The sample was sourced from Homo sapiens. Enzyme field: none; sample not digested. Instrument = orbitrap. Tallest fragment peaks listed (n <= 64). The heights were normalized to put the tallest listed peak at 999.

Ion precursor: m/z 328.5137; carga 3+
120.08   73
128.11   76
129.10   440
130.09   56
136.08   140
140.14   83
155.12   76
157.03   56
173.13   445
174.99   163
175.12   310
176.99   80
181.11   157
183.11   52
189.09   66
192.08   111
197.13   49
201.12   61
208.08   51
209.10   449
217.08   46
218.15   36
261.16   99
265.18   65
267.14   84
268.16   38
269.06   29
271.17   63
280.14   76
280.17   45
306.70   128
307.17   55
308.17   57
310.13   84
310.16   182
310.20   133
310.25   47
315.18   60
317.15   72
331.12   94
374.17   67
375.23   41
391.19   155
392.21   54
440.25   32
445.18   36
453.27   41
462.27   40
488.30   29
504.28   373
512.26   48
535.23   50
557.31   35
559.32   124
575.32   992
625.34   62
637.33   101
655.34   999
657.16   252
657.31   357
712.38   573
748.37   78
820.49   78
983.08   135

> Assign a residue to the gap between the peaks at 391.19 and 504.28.
The residue mass of leucine or isoleucine (L/I) is 113.08, which matches the gap of 113.09.

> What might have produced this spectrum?
TVAHAISER [high]

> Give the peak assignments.
575.32,y5
712.38,y6
173.13,a2
504.28,y4
175.12,y1
391.19,y3
280.14,AHA internal
374.17,y3-NH3
201.12,b2
308.17,VAH internal
392.21,y7++
183.11,b2-H2O
557.31,y5-H2O